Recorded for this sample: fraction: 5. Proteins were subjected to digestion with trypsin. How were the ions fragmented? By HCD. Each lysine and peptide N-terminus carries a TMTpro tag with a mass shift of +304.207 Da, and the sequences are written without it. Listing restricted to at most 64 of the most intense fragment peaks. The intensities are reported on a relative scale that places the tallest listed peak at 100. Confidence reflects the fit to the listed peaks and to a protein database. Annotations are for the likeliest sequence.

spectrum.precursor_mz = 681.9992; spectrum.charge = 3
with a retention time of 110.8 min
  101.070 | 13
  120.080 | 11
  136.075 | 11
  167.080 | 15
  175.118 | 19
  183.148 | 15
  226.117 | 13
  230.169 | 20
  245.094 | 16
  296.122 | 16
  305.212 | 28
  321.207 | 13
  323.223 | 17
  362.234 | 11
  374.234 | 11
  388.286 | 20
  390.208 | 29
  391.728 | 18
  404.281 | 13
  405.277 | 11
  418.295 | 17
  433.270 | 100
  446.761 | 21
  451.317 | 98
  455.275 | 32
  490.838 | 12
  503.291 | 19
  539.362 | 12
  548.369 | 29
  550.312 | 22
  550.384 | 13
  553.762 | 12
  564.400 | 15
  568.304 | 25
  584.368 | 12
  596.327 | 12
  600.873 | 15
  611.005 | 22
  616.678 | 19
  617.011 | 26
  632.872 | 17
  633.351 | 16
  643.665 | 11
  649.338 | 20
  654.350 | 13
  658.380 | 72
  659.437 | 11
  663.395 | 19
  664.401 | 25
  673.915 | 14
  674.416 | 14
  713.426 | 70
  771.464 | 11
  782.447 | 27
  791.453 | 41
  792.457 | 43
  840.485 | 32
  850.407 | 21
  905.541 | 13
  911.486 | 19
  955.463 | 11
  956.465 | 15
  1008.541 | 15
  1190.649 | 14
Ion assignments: 175.12 (y1 +R); 390.21 (y4 +SGA); 503.29 (y5 +L); 713.43 (y7 +PL); 553.76 (y10 2+ +PES(ph)); 362.23 (b1 +G); 433.27 (b2 +A); 658.38 (b4 +PQ); 771.46 (b5 +L); 782.45 (y8-H3PO4); 391.73 (y8-H3PO4 2+); 911.49 (y9-H3PO4); 1008.54 (y10-H3PO4); 840.49 (b6-H3PO4); 405.28 (a2); 649.34 (precursor-H3PO4 3+); 101.07 (Imm-Q); 305.21 (tag ion)
Peptide call: GAPQLS(ph)PES(ph)PLLSGAR
Certainty: 0.99
Intensity explained: 37%; Bonds covered: 9 of 15